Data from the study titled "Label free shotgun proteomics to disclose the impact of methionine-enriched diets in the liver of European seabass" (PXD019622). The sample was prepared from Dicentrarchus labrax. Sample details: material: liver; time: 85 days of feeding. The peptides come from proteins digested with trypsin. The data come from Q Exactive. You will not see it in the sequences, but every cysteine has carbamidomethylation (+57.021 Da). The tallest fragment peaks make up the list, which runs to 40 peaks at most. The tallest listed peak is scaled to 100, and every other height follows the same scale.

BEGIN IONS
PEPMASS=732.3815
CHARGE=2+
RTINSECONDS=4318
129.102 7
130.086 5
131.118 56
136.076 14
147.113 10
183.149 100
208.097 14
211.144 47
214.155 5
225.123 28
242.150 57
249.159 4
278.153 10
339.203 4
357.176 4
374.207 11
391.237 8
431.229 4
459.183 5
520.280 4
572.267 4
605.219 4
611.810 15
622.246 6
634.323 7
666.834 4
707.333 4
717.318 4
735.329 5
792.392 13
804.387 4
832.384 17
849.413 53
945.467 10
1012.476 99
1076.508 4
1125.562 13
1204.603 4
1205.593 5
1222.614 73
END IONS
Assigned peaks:
m/z 147.113: y1
m/z 278.153: y2
m/z 391.237: y3
m/z 520.280: y4
m/z 634.323: y5
m/z 792.392: y7
m/z 849.413: y8
m/z 1012.476: y9
m/z 1125.562: y10
m/z 1222.614: y11
m/z 611.810: y11^2
m/z 242.150: b2
m/z 339.203: b3
m/z 129.102: y1-H2O
m/z 130.086: y1-NH3
m/z 374.207: y3-NH3
m/z 832.384: y8-NH3
m/z 1204.603: y11-H2O
m/z 1205.593: y11-NH3
m/z 666.834: y12-H2O^2
m/z 225.123: b2-NH3
m/z 214.155: a2
m/z 183.149: internal PI-CO
m/z 211.144: internal PI
m/z 357.176: internal NEI
m/z 431.229: internal PIYG
m/z 136.076: imm. Y
Call: IQPIYGGTNEIMK
Probability correct: 99%
Mods: none
Chemical formula: C65H106N16O20S
Calculated mass: 1462.7490 Da
Mass error: -0.4 ppm
Intensity explained: 83%
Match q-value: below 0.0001
Precursor neutral mass: 1462.748 Da
Residues whose order the peaks leave open: I1-Q2, G7-T8